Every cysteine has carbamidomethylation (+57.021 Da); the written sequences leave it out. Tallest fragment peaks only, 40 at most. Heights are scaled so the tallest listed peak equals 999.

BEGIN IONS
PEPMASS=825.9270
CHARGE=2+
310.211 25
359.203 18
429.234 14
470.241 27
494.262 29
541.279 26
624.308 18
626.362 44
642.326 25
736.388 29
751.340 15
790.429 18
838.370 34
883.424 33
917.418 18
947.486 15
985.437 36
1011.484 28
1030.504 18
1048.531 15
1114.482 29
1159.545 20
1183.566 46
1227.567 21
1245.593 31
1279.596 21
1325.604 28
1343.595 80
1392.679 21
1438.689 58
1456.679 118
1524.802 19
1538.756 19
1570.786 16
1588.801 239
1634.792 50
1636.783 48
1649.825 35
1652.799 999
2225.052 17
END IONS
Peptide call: IVLSGGSTM[Oxidation]YPGLPSR
Estimated probability: 70%
Competing matches: n/a
Measured neutral mass: 1649.839 Da
Annotated peaks:
359.203 → y3
626.362 → y6
1325.604 → y13
1438.689 → y14

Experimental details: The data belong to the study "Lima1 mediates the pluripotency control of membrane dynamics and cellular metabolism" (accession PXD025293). The sample was taken from Mus musculus. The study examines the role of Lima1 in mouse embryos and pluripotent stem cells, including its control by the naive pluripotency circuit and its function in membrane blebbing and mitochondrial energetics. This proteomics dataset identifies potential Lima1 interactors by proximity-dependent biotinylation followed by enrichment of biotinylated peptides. enzyme=trypsin. The data come from timsTOF Pro. Peaks come from MaxQuant's processed lists, in which most multiply charged fragments are given as 1+.